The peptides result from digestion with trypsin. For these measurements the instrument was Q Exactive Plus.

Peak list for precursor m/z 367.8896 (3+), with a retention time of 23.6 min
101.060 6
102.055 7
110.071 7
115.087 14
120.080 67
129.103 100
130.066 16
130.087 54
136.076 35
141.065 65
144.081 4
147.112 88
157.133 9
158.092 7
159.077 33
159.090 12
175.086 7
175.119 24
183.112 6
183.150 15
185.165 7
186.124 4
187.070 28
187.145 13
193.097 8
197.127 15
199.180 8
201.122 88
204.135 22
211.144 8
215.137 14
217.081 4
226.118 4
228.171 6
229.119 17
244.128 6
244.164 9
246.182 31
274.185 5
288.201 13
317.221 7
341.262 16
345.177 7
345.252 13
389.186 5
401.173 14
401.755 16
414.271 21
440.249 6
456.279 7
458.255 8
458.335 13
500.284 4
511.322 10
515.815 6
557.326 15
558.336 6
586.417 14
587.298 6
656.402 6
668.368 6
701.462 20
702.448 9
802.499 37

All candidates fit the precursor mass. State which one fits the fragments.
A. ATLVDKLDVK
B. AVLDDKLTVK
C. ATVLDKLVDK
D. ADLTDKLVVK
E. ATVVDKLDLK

D - ADLTDKLVVK.

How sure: secure
Peaks accounted for: 147.112 -> y1; 246.182 -> y2; 345.252 -> y3; 458.335 -> y4; 586.417 -> y5; 701.462 -> y6; 802.499 -> y7; 401.755 -> y7^2+; 515.815 -> y9^2+; 187.070 -> b2; 129.103 -> y1-H2O; 130.087 -> y1-NH3; 228.171 -> y2-H2O; 159.077 -> a2; 345.177 -> internal TDK; 456.279 -> internal DKLV